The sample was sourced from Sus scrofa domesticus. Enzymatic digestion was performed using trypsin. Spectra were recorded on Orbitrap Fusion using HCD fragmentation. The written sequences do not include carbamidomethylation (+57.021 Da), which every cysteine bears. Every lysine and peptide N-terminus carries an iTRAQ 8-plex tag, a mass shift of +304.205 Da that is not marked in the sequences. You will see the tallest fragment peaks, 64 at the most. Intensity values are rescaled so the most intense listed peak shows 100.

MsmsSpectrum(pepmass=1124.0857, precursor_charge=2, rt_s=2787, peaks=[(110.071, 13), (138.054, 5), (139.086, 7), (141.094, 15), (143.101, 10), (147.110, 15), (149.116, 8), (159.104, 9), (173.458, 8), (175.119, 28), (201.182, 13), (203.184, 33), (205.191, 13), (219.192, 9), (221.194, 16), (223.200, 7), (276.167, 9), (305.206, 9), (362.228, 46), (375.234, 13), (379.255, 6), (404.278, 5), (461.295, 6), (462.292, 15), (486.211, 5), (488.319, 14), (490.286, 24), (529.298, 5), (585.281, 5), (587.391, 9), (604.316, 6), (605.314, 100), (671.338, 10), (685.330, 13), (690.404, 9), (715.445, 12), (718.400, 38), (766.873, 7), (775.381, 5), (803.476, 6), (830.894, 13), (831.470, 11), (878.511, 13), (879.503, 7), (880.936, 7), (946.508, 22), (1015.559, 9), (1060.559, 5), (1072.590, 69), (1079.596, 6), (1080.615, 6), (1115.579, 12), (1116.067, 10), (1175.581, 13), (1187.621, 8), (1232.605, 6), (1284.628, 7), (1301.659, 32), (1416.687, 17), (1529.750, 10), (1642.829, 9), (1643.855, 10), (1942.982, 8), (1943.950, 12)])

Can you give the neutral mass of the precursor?
In daltons, 2246.157, from (m/z − 1.00728) × 2.

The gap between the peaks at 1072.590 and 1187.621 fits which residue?
The difference is 115.031, which corresponds to asparagine (N) with deamidation, residue mass 115.027.

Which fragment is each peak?
- 175.119: y1 +R
- 276.167: y2 +T
- 375.234: y3 +V
- 488.319: y4 +I
- 587.391: y5 +V
- 715.445: y6 +Q
- 878.511: y7 +Y
- 1015.559: y8 +H
- 1072.590: y9 +G
- 1187.621: y10 +N[+0.9840]
- 1301.659: y11 +N
- 1416.687: y12 +D
- 1529.750: y13 +I
- 1642.829: y14 +L
- 362.228: b1 +G
- 490.286: b2 +Q
- 605.314: b3 +D
- 718.400: b4 +L
- 946.508: b6 +ID
- 1060.559: b7 +N
- 1175.581: b8 +N[+0.9840]
- 1232.605: b9 +G
- 685.330: b10^2+ +H
- 766.873: b11^2+ +Y
- 830.894: b12^2+ +Q
- 1284.628: y11-17
- 462.292: a2
- 690.404: a4
- 1115.579: prec-17^2+
- 486.211: int(GHYQ)
- 110.071: immonium H

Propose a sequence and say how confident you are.
GQDLIDNN[+0.9840]GHYQVIVTR
Assignment confidence: high

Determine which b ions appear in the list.
b1, b2, b3, b4, b6, b7, b8, b9, b10, b11 and b12.